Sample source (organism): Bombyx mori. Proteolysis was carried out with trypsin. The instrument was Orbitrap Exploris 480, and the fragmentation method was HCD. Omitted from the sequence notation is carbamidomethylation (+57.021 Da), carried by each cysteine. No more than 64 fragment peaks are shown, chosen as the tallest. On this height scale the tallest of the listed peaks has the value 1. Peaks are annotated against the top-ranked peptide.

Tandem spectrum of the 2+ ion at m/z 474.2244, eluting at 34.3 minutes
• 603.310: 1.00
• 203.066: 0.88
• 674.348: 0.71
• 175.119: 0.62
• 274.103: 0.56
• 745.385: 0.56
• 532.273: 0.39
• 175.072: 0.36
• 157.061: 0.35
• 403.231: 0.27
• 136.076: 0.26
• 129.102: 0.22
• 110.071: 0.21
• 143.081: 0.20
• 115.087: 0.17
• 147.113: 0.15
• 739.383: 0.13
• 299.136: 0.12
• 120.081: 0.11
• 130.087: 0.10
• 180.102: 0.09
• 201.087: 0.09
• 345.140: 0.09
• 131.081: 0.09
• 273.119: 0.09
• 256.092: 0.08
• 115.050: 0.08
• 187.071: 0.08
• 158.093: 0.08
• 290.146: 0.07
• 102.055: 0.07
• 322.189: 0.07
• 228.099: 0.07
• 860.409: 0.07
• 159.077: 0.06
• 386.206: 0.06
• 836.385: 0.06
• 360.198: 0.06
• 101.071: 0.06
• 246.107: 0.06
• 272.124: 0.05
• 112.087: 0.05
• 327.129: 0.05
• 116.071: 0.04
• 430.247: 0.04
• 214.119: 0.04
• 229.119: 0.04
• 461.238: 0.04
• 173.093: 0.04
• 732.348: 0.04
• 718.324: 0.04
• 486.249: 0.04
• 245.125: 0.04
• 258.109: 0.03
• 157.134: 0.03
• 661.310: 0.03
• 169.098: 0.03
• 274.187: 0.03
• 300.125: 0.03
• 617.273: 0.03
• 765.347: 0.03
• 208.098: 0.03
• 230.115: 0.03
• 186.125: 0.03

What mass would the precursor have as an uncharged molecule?
946.434 Da, where the mass equals 2 times (m/z − 1.00728).

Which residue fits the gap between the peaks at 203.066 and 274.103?
The residue matching the gap of 71.037 is alanine (A), residue mass 71.037.

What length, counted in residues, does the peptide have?
A total of 9 residues.

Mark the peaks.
{"175.119": "y1+ +R", "290.146": "y2+ +D", "403.231": "y3+ +L", "532.273": "y4+ +E", "603.310": "y5+ +A", "674.348": "y6+ +A", "745.385": "y7+ +A", "860.409": "y8+ +D", "203.066": "b2+ +SD", "274.103": "b3+ +A", "345.140": "b4+ +A", "158.093": "y1-NH3+", "273.119": "y2-NH3+", "386.206": "y3-NH3+", "256.092": "b3-H2O+", "327.129": "b4-H2O+", "175.072": "a2+", "246.107": "a3+", "115.087": "int(AA-CO)", "143.081": "int(AA)", "159.077": "int(DA-CO)", "173.093": "int(AE-CO)", "187.071": "int(DA)", "201.087": "int(AE)", "214.119": "int(AAA)", "229.119": "int(LD)", "258.109": "int(DAA)", "272.124": "int(AAE)", "102.055": "Imm-E", "112.087": "Imm-R-NH3"}

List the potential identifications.
SDAAAELDR, very strong, 99%